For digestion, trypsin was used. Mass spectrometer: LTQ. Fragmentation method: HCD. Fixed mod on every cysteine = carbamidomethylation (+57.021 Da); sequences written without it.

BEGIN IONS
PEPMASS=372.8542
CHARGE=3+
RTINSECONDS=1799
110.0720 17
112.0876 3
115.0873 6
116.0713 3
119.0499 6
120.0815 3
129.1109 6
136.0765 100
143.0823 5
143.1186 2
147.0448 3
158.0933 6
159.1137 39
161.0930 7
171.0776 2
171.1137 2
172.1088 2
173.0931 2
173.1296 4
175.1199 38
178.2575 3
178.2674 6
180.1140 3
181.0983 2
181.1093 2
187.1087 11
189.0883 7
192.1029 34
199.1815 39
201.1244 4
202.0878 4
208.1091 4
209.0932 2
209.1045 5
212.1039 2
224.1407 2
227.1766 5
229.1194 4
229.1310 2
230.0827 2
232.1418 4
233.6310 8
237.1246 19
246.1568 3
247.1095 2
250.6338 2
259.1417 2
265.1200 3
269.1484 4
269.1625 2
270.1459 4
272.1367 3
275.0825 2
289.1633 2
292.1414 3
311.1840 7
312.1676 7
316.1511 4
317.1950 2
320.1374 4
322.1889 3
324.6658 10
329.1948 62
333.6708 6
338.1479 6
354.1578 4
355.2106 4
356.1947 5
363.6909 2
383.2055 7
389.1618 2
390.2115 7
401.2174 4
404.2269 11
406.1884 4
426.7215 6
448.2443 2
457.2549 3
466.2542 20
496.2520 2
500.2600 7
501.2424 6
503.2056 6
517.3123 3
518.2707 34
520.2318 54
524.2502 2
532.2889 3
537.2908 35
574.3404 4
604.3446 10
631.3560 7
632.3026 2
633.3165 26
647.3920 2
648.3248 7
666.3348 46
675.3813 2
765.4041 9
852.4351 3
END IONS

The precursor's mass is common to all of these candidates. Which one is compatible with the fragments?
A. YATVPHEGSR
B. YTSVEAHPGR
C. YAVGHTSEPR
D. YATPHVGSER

The answer is B, YTSVEAHPGR.

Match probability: 99%
Interpreted peaks:
175.1199: y1
232.1418: y2
329.1948: y3
466.2542: y4
233.6310: y4++
537.2908: y5
269.1484: y5++
666.3348: y6
333.6708: y6++
765.4041: y7
383.2055: y7++
852.4351: y8
426.7215: y8++
265.1200: b2
158.0933: y1-NH3
311.1840: y3-H2O
312.1676: y3-NH3
448.2443: y4-H2O
648.3248: y6-H2O
324.6658: y6-H2O++
247.1095: b2-H2O
237.1246: a2
159.1137: int(SV-CO)
161.0930: int(TS-CO)
171.0776: int(TS-H2O)
181.1093: int(AH-CO)
187.1087: int(SV)
189.0883: int(TS)
201.1244: int(VE-CO)
209.1045: int(AH)
229.1194: int(VE)
292.1414: int(HPG)
316.1511: int(SVE)
320.1374: int(EAH-H2O)
338.1479: int(EAH)
110.0720: imm(H)
112.0876: imm(R-NH3)
136.0765: imm(Y)
Probably co-isolated: AASISAAR, charge 2, m/z 373.71; its peaks: b2 143.0823, y2 246.1568, y3 317.1950, y4 404.2269, y5 517.3123, y6 604.3446, y7 675.3813